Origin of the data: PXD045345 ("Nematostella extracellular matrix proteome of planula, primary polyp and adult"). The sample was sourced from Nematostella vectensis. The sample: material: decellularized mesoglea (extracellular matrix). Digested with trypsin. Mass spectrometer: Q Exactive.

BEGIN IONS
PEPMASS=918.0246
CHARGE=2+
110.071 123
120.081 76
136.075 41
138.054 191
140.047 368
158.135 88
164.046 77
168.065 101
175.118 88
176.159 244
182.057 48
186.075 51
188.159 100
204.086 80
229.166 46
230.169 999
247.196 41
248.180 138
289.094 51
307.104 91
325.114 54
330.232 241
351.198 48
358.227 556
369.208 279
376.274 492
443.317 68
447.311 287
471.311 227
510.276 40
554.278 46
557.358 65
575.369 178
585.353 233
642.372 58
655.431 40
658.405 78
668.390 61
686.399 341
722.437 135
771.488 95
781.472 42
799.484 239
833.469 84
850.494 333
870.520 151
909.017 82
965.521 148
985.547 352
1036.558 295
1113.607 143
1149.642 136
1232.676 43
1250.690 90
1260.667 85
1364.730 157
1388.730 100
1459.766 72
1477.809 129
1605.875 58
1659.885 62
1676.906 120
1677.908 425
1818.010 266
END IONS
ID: [TMT6plex]-QLNTIADQFQAK[TMT6plex]
Est. probability: 99%
Mods: a TMT 6/10/11-plex tag on the N-terminus and a TMT 6/10/11-plex tag on K12 | Molecular formula: C76[13C]8H137N19[15N]2O24 | Calculated mass: 1834.0354 Da | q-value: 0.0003 | From protein: Dehydrogenase/reductase SDR family member 12 (NEMVEDRAFT_v1g187531, A7SAC3) | Organism: Nematostella vectensis | Order taken from the database: none
Peak labels:
376.274 → y1
447.311 → y2
575.369 → y3
722.437 → y4
850.494 → y5
965.521 → y6
1036.558 → y7
1149.642 → y8
1250.690 → y9
1364.730 → y10
1477.809 → y11
358.227 → b1
471.311 → b2
585.353 → b3
686.399 → b4
799.484 → b5
870.520 → b6
985.547 → b7
1113.607 → b8
1260.667 → b9
1388.730 → b10
1459.766 → b11
833.469 → y5-17
1232.676 → y9-18
668.390 → b4-18
781.472 → b5-18
330.232 → a1
443.317 → a2
557.358 → a3
658.405 → a4
771.488 → a5
909.017 → prec-18^2
120.081 → F immonium
230.169 → intact tag